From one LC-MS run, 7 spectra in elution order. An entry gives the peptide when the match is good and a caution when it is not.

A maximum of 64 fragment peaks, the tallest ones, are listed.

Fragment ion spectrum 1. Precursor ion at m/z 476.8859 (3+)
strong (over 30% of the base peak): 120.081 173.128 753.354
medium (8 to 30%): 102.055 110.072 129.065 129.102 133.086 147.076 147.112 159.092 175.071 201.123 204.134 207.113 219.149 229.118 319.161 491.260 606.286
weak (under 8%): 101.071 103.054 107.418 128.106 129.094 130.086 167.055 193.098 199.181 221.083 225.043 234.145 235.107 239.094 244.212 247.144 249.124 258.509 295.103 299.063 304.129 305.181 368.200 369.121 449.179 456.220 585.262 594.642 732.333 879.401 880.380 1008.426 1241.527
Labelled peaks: 147.112 = y1, 204.134 = y2, 319.161 = y3, 456.220 = y4, 585.262 = y5, 732.333 = y6, 879.401 = y7, 175.071 = b2, 129.102 = y1-H2O, 130.086 = y1-NH3, 304.129 = b3-H2O, 147.076 = a2, 102.055 = E immonium, 110.072 = H immonium, 120.081 = F immonium
Proposed peptide: SSFVEFFEHN(+0.98)GK (almost certain)
Modifications: deamidation on N10
Order not shown by the fragments: F3-E5

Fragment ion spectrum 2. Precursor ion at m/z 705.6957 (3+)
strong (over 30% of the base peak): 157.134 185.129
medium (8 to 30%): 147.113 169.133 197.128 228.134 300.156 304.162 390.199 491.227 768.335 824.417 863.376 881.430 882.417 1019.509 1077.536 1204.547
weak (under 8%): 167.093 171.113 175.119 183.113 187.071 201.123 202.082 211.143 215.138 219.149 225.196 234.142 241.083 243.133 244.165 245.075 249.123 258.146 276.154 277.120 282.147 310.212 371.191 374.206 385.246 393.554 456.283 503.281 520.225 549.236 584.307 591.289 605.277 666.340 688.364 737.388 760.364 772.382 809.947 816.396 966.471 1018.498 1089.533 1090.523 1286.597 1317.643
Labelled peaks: 147.113 = y1, 276.154 = y2, 390.199 = y3, 503.281 = y4, 666.340 = y5, 737.388 = y6, 824.417 = y7, 1018.498 = y8, 1089.533 = y9, 1204.547 = y10, 1317.643 = y11, 816.396 = y14^2+, 185.129 = b2, 371.191 = b4, 258.146 = y2-H2O, 157.134 = a2, 171.113 = int. GL, 183.113 = int. LS-H2O, 187.071 = int. EG, 201.123 = int. LS, 202.082 = int. SN, 215.138 = int. IE-CO, 228.134 = int. NL, 243.133 = int. IE, 282.147 = int. IEG-H2O, 300.156 = int. IEG
Proposed peptide: AIEGLLSNLDAH(+57.02)SAYLNEK (more likely than not)

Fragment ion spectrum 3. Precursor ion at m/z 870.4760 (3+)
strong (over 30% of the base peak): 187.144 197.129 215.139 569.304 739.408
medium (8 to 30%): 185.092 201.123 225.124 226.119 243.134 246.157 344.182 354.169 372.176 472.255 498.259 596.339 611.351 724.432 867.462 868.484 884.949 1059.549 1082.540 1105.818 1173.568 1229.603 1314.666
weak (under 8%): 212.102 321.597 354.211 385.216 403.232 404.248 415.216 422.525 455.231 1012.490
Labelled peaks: 403.232 = y3, 884.949 = y15^2+, 215.139 = b2, 344.182 = b3, 415.216 = b4, 197.129 = b2-H2O, 498.259 = b5-H2O, 611.351 = b6-H2O, 724.432 = b7-H2O, 187.144 = a2, 372.176 = int. ELE
Proposed peptide: TLEATLLVPEKLENNELEAVQQK (less likely); alternatively TLEATLLVPQKLENN(+0.98)ELEAVQQK (less likely); alternatively TLEATLLVPQKLEN(+0.98)NELEAVQQK (less likely); alternatively TLEATLLAPEKLENNELEAVRQK (less likely)

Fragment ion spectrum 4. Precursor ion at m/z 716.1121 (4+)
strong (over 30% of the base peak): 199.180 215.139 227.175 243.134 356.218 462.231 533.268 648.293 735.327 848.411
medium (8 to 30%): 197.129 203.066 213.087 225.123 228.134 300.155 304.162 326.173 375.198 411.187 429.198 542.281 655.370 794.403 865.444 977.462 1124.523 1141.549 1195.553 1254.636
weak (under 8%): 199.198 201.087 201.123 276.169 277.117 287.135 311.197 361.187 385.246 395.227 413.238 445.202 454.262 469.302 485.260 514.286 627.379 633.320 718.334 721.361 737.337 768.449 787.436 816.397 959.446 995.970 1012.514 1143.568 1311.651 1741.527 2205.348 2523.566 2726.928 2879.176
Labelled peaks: nothing assigned
Proposed peptide: no peptide assigned

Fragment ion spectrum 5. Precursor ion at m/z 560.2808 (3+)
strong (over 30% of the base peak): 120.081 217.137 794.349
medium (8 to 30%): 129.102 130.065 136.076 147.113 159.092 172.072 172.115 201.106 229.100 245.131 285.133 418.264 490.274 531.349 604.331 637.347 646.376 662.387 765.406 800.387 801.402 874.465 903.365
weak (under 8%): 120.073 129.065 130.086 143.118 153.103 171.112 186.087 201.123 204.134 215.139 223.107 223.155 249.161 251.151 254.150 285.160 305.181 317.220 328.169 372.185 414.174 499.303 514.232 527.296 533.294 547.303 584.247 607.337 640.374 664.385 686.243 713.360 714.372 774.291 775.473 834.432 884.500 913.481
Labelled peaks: 147.113 = y1, 317.220 = y3, 418.264 = y4, 531.349 = y5, 662.387 = y6, 775.473 = y7, 285.133 = b2, 414.174 = b3, 903.365 = b7, 129.102 = y1-H2O, 130.086 = y1-NH3, 201.123 = y4-NH3^2+, 584.247 = b5-H2O, 120.081 = F immonium, 159.092 = W immonium
Proposed peptide: FHETSWDIMLTGLK with an M+1 precursor (almost certain)
Modifications: none
Order not shown by the fragments: F1-H2, T4-D7, G12-L13

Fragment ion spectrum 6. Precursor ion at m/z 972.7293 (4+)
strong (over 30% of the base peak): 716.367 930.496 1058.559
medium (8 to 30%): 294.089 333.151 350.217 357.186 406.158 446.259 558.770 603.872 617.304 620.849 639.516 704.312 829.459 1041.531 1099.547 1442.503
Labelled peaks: 716.367 = y6, 829.459 = y7, 930.496 = y8, 1058.559 = y9, 357.186 = b3, 617.304 = b5, 1099.547 = b10, 1041.531 = y9-NH3
Proposed peptide: KNNPYSPQGIETNYYLNQNSYNQVQTINQELGR (less likely); alternatively KNNPYSPQGIETNYYLNQNAYNQIQTINQELGR with an M+2 precursor (less likely); alternatively KNNPYSPQGIDTNYYLNQNTYNQVQTINQELGR (less likely); alternatively KNNPYSPQGIDTNYYLNQNSYNQIQTINQELGR (less likely)
Different peptides fit this precursor.

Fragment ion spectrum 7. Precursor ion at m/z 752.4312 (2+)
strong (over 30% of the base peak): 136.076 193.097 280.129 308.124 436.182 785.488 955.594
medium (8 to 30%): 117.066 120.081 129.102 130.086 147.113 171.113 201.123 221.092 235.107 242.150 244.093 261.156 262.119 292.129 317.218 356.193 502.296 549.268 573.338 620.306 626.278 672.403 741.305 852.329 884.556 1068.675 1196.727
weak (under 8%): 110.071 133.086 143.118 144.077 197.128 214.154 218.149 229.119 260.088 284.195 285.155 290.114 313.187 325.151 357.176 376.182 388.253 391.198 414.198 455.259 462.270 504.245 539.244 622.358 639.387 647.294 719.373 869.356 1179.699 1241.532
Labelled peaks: 147.113 = y1, 218.149 = y2, 317.218 = y3, 388.253 = y4, 502.296 = y5, 573.338 = y6, 672.403 = y7, 785.488 = y8, 884.556 = y9, 955.594 = y10, 1068.675 = y11, 1196.727 = y12, 308.124 = b2, 436.182 = b3, 549.268 = b4, 620.306 = b5, 719.373 = b6, 129.102 = y1-H2O, 130.086 = y1-NH3, 201.123 = y2-NH3, 1179.699 = y12-NH3, 290.114 = b2-H2O, 117.066 = a1, 280.129 = a2, 143.118 = int. AV-CO, 171.113 = int. AV, 214.154 = int. QL-CO, 242.150 = int. QL, 284.195 = int. LAV, 285.155 = int. VAN, 292.129 = int. YQ, 313.187 = int. QLA, 356.193 = int. VANA, 136.076 = Y immonium
Proposed peptide: (+57.02)-SYQLAVIVANAVAK (more likely than not)

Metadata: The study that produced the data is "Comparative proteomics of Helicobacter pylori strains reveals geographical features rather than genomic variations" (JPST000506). Sample details: organism: Helicobacter pylori. Enzyme: trypsin.